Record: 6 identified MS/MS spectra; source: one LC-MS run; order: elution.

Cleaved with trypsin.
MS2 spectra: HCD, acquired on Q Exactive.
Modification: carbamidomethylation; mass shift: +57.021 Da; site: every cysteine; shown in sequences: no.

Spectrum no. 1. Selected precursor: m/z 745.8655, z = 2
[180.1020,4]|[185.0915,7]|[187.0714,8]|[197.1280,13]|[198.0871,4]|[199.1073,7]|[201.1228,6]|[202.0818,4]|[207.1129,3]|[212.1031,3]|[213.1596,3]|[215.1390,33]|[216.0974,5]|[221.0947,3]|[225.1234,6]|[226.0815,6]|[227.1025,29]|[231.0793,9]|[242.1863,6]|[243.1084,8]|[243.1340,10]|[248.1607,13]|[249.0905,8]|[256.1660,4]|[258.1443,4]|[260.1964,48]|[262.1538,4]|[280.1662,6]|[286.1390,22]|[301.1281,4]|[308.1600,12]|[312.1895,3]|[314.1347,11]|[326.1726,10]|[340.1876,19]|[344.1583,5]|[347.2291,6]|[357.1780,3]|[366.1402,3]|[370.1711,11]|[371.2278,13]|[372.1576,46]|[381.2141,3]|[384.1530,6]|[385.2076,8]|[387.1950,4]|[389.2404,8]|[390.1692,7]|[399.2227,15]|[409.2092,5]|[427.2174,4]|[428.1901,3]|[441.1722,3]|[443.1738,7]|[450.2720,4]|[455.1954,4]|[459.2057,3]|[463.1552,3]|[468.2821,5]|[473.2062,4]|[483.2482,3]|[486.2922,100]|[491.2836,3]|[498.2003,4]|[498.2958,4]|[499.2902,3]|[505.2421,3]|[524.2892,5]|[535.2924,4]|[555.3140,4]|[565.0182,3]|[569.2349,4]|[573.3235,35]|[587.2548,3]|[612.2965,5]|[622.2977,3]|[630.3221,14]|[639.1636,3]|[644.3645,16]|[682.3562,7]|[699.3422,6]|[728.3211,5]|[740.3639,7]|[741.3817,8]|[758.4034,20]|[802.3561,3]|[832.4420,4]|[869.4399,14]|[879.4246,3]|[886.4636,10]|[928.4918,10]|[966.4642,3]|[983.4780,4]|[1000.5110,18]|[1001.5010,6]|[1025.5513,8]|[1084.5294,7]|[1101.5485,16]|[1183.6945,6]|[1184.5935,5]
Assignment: ELM(+15.99)TNQNASPELK
Estimated confidence: 0.99
Ions assigned: 185.09 [int(SP)]; 198.09 [int(TN-H2O)]; 199.11 [int(PE-CO)]; 215.14 [a2]; 216.10 [int(TN)]; 221.09 [int(M(+15.99)T-CO)]; 225.12 [b2-H2O]; 227.10 [int(PE)]; 231.08 [int(M(+15.99)T-H2O)]; 242.19 [y2-H2O]; 243.11 [int(NQ)]; 243.13 [b2]; 249.09 [int(M(+15.99)T)]; 260.20 [y2]; 314.13 [int(SPE)]; 326.17 [b3-CH4SO]; 340.19 [int(PEL)]; 344.16 [int(TNQ)]; 370.17 [int(NASP)]; 371.23 [y3-H2O]; 372.16 [b3-H2O]; 389.24 [y3]; 390.17 [b3]; 427.22 [b4-CH4SO]; 428.19 [int(NQNA)]; 468.28 [y4-H2O]; 473.21 [b4-H2O]; 486.29 [y4]; 555.31 [y5-H2O]; 573.32 [y5]; 587.25 [b5-H2O]; 644.36 [y6]; 741.38 [y7-NH3]; 758.40 [y7]; 869.44 [y8-NH3]; 886.46 [y8]; 983.48 [y9-NH3]; 1000.51 [y9]; 1084.53 [y10-NH3]; 1101.55 [y10]; 1184.59 [y11-CH4SO]

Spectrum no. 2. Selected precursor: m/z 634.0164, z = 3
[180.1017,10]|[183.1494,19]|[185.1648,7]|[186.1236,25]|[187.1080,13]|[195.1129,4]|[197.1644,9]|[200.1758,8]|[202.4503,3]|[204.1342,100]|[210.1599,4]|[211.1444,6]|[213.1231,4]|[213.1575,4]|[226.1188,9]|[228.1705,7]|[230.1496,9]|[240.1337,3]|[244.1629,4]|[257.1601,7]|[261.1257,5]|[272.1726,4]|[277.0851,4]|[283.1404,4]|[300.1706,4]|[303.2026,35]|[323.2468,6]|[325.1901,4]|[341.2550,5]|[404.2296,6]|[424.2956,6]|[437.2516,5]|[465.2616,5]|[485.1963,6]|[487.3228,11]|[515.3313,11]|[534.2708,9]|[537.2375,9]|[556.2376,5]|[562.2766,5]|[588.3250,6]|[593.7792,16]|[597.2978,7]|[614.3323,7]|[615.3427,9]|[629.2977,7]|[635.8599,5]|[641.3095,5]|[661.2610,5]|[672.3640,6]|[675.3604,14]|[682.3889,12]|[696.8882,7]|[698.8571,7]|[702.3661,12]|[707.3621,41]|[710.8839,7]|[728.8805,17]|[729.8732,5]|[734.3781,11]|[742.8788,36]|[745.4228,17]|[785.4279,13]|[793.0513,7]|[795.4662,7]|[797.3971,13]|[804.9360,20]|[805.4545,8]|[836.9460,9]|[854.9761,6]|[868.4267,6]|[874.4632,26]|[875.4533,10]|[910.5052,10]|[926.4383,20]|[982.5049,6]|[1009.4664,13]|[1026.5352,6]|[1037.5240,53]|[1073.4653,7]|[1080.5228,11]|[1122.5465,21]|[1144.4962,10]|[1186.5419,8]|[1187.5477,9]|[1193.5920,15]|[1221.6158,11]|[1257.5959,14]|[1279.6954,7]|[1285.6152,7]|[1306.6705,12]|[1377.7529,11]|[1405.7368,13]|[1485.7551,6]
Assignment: KVLM(+15.99)EGVRPSNADALVGK
Estimated confidence: 0.99
Ions assigned: 186.12 [y2-H2O]; 187.11 [y2-NH3]; 200.18 [a2]; 204.13 [y2]; 210.16 [b2-H2O]; 211.14 [b2-NH3]; 228.17 [b2]; 244.16 [y5++]; 303.20 [y3]; 323.25 [b3-H2O]; 341.26 [b3]; 465.26 [b8++]; 485.20 [int(PSNAD)]; 487.32 [y5]; 556.24 [int(PSNADA)]; 614.33 [b11++]; 707.36 [b13++]; 742.88 [b14++]; 804.94 [y16-CH4SO++]; 836.95 [y16++]; 874.46 [y9]

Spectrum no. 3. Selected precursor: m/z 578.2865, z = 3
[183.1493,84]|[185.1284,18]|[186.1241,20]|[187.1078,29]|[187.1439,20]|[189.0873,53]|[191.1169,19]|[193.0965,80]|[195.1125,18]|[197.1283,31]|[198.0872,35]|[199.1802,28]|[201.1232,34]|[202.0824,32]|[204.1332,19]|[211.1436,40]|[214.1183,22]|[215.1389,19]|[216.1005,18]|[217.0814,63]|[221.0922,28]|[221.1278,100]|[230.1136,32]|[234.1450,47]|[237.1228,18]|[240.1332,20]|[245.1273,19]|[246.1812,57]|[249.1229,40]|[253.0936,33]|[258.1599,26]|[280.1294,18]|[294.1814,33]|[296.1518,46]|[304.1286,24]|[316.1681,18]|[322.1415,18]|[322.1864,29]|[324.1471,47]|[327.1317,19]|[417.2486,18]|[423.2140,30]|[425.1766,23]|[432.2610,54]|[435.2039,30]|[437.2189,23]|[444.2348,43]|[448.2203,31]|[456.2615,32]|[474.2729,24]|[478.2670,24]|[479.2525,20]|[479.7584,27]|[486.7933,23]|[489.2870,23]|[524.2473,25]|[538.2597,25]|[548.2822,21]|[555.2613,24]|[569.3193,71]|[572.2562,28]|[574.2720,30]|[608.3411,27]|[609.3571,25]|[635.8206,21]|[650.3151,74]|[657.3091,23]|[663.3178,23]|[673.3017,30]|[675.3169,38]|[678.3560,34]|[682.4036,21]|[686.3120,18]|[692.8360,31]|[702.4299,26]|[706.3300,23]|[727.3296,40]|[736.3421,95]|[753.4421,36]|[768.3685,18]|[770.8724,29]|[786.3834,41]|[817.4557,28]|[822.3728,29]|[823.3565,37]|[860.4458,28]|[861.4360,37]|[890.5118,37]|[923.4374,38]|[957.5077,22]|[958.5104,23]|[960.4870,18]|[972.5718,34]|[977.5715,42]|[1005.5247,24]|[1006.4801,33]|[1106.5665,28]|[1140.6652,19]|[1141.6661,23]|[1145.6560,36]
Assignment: ASGYTFTDHAIHWVK
Estimated confidence: 0.90
Ions assigned: 198.09 [b3-H2O]; 216.10 [b3]; 246.18 [y2]; 432.26 [y3]; 569.32 [y4]; 682.40 [y5]; 753.44 [y6]; 1005.52 [y8]; 1106.57 [y9]

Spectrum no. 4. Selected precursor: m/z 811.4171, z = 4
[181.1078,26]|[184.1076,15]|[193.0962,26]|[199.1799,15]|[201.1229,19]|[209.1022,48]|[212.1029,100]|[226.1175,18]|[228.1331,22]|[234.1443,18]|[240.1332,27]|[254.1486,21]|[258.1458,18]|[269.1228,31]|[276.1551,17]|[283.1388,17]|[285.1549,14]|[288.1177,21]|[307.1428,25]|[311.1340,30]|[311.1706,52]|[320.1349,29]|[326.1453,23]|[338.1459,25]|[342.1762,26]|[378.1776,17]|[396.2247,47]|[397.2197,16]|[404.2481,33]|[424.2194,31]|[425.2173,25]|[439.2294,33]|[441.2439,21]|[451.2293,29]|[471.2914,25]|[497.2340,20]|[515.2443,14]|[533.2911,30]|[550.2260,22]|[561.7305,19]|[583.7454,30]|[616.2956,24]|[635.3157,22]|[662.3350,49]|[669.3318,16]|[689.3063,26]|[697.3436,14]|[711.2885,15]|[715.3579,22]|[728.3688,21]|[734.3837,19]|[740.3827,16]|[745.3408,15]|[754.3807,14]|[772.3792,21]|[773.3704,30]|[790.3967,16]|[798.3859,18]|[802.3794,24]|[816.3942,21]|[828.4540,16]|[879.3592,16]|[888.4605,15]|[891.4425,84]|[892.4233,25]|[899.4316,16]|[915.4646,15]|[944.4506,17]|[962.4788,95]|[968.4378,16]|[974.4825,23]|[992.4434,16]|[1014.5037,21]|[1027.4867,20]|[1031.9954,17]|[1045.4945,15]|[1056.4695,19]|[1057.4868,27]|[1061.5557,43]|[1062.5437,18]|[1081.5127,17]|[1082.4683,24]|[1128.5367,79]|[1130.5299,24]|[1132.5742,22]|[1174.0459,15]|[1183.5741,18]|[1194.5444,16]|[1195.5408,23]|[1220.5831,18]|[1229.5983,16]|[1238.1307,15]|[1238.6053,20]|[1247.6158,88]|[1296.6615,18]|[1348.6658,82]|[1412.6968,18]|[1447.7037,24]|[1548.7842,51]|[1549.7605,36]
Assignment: VGLGNPNVQTTVDGDKVTVTGEVATQEEKEK
Estimated confidence: 0.99
Ions assigned: 228.13 [int(GLG)]; 258.15 [y2-H2O]; 269.12 [int(GNP)]; 276.16 [y2]; 285.15 [int(LGN)]; 288.12 [int(TGE)]; 311.17 [int(PNV)]; 326.15 [int(NPN)]; 342.18 [int(NVQ)]; 404.25 [y3]; 424.22 [b5-NH3]; 425.22 [int(NPNV)]; 439.23 [int(PNVQ)]; 441.24 [b5]; 515.24 [int(QEEK)]; 533.29 [y4]; 635.32 [b7-NH3]; 662.34 [y5]; 715.36 [y13-H2O++]; 734.38 [b8-NH3]; 772.38 [y6-H2O]; 773.37 [y6-NH3]; 790.40 [y6]; 888.46 [y16++]; 891.44 [y7]; 944.45 [y8-H2O]; 962.48 [y8]; 974.48 [y18++]; 1032.00 [y19++]; 1061.56 [y9]; 1132.57 [b23-NH3++]; 1229.60 [y11-H2O]; 1238.13 [y23-NH3++]; 1247.62 [y11]; 1348.67 [y12]; 1447.70 [y13]; 1548.78 [y14]

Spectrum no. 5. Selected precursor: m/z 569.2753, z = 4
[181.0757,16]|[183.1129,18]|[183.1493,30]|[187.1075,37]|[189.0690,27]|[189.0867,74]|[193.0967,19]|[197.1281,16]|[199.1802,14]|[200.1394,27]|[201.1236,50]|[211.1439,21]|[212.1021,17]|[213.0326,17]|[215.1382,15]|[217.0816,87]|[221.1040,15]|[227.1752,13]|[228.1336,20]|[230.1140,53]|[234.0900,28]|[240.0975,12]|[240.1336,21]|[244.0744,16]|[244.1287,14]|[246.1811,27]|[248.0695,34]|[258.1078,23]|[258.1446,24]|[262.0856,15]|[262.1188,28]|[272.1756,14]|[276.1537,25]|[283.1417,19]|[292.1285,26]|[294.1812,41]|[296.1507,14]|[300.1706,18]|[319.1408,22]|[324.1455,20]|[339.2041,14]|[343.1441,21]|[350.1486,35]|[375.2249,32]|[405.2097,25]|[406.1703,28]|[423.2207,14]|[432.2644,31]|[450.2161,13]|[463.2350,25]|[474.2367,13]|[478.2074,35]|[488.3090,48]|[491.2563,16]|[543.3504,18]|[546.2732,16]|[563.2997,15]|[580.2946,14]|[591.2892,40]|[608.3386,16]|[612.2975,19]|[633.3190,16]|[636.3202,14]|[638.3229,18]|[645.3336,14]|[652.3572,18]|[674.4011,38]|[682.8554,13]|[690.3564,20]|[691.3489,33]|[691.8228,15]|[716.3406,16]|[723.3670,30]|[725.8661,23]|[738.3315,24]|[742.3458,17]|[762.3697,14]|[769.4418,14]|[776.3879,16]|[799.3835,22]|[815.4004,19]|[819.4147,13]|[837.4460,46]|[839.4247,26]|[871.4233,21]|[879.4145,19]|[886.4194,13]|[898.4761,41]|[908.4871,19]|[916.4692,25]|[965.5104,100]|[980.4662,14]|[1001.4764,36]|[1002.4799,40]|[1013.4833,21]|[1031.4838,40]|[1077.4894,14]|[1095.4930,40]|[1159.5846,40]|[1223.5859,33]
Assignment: LSCTASGFNIKDTYM(+15.99)HWVK
Estimated confidence: 0.90
Ions assigned: 183.11 [b2-H2O]; 201.12 [b2]; 246.18 [y2]; 343.14 [b3-H2O]; 432.26 [y3]; 580.29 [y9-CH4SO++]; 612.30 [y9++]; 652.36 [y5-CH4SO]; 725.87 [y11++]; 839.42 [y14-CH4SO++]; 871.42 [y14++]; 879.41 [y6]; 916.47 [y7-CH4SO]; 980.47 [y7]; 1077.49 [y8-H2O]; 1095.49 [y8]; 1159.58 [y9-CH4SO]; 1223.59 [y9]

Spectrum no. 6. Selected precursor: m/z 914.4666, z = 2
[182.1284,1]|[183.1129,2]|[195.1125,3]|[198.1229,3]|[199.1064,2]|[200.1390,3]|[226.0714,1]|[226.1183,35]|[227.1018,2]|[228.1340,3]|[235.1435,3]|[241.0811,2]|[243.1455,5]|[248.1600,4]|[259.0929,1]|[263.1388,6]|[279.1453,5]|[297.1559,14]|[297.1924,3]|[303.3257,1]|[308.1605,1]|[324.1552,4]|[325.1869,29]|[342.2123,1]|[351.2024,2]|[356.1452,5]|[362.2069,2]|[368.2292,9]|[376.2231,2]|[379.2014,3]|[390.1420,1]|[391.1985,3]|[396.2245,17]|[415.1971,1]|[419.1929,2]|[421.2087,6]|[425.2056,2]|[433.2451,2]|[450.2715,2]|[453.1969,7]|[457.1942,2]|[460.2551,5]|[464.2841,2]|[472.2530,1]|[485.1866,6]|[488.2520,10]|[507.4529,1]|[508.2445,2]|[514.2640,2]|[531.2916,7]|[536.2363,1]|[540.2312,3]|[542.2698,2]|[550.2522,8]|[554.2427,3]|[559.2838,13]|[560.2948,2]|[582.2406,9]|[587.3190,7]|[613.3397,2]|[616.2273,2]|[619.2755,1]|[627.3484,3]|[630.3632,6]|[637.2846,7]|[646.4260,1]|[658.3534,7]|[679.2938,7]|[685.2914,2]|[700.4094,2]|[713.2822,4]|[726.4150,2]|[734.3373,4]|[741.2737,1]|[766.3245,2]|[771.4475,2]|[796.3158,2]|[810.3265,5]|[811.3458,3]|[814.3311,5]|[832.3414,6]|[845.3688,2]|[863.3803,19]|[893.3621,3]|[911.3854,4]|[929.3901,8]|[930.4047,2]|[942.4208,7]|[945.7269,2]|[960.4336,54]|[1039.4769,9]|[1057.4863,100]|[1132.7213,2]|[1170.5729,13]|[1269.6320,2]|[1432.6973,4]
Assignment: APQVYVLPPPEEEMTK
Estimated confidence: 0.99
Ions assigned: 195.11 [int(PP)]; 198.12 [int(PQ-CO)]; 199.11 [int(PE-CO)]; 200.14 [int(QV-CO)]; 226.12 [int(PQ)]; 227.10 [int(PE)]; 228.13 [int(QV)]; 235.14 [int(VY-CO)]; 241.08 [int(EE-H2O)]; 248.16 [y2]; 259.09 [int(EE)]; 263.14 [int(VY)]; 279.15 [b3-H2O]; 297.16 [b3]; 324.16 [int(PPE)]; 325.19 [int(PQV)]; 356.15 [int(PEE)]; 362.21 [int(VYV)]; 368.23 [a4]; 376.22 [int(YVL)]; 379.20 [y3]; 391.20 [int(QVY)]; 396.22 [b4]; 421.21 [int(PPPE)]; 453.20 [int(PPEE)]; 485.19 [int(PEEE)]; 488.25 [int(PQVY)]; 508.24 [y4]; 531.29 [a5]; 550.25 [int(PPPEE)]; 559.28 [b5]; 582.24 [int(PPEEE)]; 587.32 [int(PQVYV)]; 616.23 [int(PEEEM)]; 619.28 [y5-H2O]; 630.36 [a6]; 637.28 [y5]; 658.35 [b6]; 679.29 [int(PPPEEE)]; 713.28 [int(PPEEEM)]; 766.32 [y6]; 771.45 [b7]; 845.37 [y7-H2O]; 863.38 [y7]; 942.42 [y8-H2O]; 960.43 [y8]; 1039.48 [y9-H2O]; 1057.49 [y9]; 1170.57 [y10]; 1269.63 [y11]; 1432.70 [y12]